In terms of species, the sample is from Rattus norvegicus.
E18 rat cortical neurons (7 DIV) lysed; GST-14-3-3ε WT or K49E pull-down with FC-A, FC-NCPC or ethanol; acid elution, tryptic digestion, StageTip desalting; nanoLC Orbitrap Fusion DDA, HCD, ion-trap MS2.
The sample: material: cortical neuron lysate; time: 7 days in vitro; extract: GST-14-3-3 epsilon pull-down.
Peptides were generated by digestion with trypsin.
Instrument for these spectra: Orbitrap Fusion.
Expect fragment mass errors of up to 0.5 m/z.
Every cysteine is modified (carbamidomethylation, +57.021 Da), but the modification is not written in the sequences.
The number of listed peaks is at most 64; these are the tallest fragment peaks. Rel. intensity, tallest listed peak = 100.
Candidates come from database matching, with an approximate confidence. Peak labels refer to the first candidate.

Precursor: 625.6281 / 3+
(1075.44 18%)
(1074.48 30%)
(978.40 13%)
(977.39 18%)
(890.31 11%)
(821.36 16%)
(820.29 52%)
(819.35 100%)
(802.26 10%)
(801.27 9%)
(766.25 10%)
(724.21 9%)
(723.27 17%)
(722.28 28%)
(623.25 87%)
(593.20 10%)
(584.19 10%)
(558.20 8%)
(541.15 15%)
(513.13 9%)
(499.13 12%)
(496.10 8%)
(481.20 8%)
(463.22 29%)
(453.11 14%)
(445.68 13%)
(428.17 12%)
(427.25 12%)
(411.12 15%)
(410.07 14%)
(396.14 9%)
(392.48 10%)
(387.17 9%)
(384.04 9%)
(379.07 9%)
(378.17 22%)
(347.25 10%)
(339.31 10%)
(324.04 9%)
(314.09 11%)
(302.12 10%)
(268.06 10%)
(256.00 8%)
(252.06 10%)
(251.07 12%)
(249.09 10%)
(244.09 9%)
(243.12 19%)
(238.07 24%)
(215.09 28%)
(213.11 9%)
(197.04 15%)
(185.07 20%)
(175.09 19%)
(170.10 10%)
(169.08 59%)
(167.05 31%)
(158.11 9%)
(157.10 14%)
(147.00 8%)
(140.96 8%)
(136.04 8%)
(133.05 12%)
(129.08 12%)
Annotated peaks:
  819.35 y8
  623.25 y6
  820.29 y8 iso1
  1074.48 y11
  463.22 y5
  722.28 y7
  215.09 a2
  243.12 b2
  175.09 y1
  977.39 y10
  1075.44 y11 iso1
  157.10 y1-H2O
  978.40 y10 iso1
  445.68 y9²⁺
  890.31 y9
  302.12 y3-NH3
  801.27 b9 or y8-H2O
  387.17 b4
  558.20 b6
Interpretation: IEGSNGAATPSAPVCGSGSR (99%)
Mods: only the fixed ones; Molecular formula: C74H123N25O30S; Calculated mass: 1873.8588 Da; Backbone bonds with an ion: 11 of 19; Source protein: SRC kinase signaling inhibitor 1 (Srcin1, Q9QXY2); Position in protein: 634-653; Organism: Rattus norvegicus; Stretches of unproven order: I1-E2, G3-S4, N5-G6, A7-T9, G16-S19